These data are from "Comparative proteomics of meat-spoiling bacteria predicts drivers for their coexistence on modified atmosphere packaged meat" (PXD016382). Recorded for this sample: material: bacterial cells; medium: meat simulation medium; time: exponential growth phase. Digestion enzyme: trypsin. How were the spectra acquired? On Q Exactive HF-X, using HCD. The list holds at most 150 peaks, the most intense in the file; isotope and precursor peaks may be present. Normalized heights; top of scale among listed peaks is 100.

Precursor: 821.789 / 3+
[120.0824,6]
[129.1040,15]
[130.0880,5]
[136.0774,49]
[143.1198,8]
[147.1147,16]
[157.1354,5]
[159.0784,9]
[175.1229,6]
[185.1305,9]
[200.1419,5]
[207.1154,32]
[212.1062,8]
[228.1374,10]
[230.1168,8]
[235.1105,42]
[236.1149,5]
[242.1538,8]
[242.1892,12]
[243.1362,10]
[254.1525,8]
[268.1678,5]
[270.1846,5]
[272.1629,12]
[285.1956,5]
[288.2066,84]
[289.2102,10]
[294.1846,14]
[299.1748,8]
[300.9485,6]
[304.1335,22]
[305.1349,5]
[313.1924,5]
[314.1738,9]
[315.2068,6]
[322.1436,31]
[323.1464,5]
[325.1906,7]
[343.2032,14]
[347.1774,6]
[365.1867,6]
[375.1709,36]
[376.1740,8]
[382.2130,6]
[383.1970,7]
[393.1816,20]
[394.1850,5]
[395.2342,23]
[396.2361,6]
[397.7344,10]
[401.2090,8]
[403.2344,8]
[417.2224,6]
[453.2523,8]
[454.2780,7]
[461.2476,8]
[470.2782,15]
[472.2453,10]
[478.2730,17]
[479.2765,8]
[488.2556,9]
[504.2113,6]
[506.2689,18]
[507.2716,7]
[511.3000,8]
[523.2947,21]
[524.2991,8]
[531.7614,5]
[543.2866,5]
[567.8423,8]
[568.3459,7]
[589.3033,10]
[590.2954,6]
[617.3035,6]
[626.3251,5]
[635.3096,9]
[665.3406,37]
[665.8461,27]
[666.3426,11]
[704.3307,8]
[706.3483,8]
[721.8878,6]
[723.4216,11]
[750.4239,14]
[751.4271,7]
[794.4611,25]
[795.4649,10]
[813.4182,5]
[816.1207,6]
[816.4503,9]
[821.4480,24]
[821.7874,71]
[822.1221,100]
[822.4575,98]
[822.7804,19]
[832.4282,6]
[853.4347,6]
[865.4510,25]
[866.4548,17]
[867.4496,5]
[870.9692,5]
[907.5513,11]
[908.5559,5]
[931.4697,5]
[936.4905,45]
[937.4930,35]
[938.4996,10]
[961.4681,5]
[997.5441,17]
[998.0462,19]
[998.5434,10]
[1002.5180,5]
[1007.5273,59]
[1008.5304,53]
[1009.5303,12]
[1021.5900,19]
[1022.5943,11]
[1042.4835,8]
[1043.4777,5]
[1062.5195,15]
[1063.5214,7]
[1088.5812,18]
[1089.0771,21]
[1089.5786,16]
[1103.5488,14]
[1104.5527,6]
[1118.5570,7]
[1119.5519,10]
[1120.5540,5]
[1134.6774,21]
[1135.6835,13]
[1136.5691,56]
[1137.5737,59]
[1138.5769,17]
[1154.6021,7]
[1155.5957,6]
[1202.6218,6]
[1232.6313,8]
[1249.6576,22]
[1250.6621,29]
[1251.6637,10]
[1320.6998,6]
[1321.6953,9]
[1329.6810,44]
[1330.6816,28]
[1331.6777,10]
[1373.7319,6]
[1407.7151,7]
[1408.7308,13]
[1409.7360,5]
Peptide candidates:
#1 KGVNAPGVAINLPGITEKDADDIR	secure, 99%
PTMs: none; Formula: C106H179N31O36; Calculated mass: 2462.3129 Da; Share of listed intensity explained: 42%; Backbone bonds with an ion: 16 of 23; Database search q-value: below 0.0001; From protein: Pyruvate kinase (pyk, A0AB35G0F5); Location: 157-180; Precursor neutral mass: 2462.345 Da
Assigned peaks: 822.12 = p^3+ isotope | 822.46 = p^3+ 2nd isotope | 288.21 = y2 | 821.79 = p^3+ | 1329.68 = y12 | 665.34 = y12^2+ | 1330.68 = y12 isotope | 665.85 = y12^2+ isotope | 794.46 = b9 | 1134.68 = b12 | 1089.08 = b22^2+ isotope | 1021.59 = b11 | 998.05 = y19^2+ isotope | 1088.58 = b22^2+ | 997.54 = y19^2+ | 1089.58 = b22^2+ 2nd isotope | 470.28 = b5 | 1062.52 = y9 | 1135.68 = b12 isotope | 272.16 = internal GIT | 1022.59 = b11 isotope | 907.55 = b10 | 723.42 = b8 | 666.34 = y12^2+ 2nd isotope | 795.46 = b9 isotope | 289.21 = y2 isotope | 1331.68 = y12 2nd isotope | 228.14 = internal GVA | 589.30 = y5 | 397.73 = b9^2+ | 998.54 = y19^2+ 2nd isotope | 567.84 = b12^2+ | 511.30 = b11^2+ | 453.25 = b5-NH3 | 704.33 = y6 | 1232.63 = y11 | 401.21 = internal GITE | 403.23 = y3 | 299.17 = internal AIN | 254.15 = internal PGV | 1063.52 = y9 isotope | 568.35 = b12^2+ isotope | 325.19 = internal NLP | 454.28 = b10^2+ | 175.12 = y1 | 721.89 = y13^2+ | 832.43 = y7 | 382.21 = b4-NH3 | 908.56 = b10 isotope | 961.47 = y8 | 268.17 = b3-NH3 | 285.20 = b3 | 870.97 = y16^2+ | 531.76 = y9^2+
Probably mixed in: YASALEAADNIQTFK [z=2] - 147.11 = y1 | 235.11 = b2 | 294.18 = y2 | 322.14 = b3 | 393.18 = b4 | 395.23 = y3 | 506.27 = b5 | 523.29 = y4 | 635.31 = b6 | 706.35 = b7 | 750.42 = y6 | 865.45 = y7 | 936.49 = y8 | 1007.53 = y9 | 1119.55 = b11 | 1136.57 = y10 | 1249.66 = y11 | 1320.70 = y12